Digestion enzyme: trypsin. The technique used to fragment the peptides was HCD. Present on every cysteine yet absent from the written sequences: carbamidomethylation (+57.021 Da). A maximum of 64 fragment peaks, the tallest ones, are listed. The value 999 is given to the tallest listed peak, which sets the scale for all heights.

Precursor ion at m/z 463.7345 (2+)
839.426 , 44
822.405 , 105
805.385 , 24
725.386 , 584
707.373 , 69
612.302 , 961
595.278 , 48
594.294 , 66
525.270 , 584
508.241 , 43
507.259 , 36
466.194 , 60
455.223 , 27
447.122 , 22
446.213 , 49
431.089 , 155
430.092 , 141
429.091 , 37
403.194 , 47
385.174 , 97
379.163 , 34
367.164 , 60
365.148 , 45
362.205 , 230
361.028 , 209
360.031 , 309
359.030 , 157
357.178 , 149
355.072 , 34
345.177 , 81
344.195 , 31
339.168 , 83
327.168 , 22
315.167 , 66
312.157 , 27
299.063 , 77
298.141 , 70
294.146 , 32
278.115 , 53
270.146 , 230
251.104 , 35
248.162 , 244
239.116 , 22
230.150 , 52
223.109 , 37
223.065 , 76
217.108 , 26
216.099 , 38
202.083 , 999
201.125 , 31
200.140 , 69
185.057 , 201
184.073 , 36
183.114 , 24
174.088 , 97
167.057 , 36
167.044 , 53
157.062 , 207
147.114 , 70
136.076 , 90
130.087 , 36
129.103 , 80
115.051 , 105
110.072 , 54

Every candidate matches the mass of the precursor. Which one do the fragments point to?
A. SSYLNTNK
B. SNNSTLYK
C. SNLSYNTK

C, namely SNLSYNTK. Matches (b and y ions) = 3 for A, 4 for B and 9 for C.

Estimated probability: 99%
Fragment assignments:
mz,ion
129.103,y1-18
130.087,y1-17
136.076,immonium Y
147.114,y1
174.088,a2
183.114,internal LS-18
184.073,b2-18
185.057,b2-17
201.125,internal LS
202.083,b2
216.099,internal NT
223.109,internal SY-28
230.150,y2-18
248.162,y2
251.104,internal SY
278.115,internal YN
298.141,b3-17
315.167,b3
344.195,y3-18
345.177,y3-17
362.205,y3
365.148,internal SYN
379.163,internal YNT
385.174,b4-17
455.223,prec-17^2+
466.194,internal SYNT
507.259,y4-18
508.241,y4-17
525.270,y4
594.294,y5-18
595.278,y5-17
612.302,y5
707.373,y6-18
725.386,y6
822.405,y7-17
839.426,y7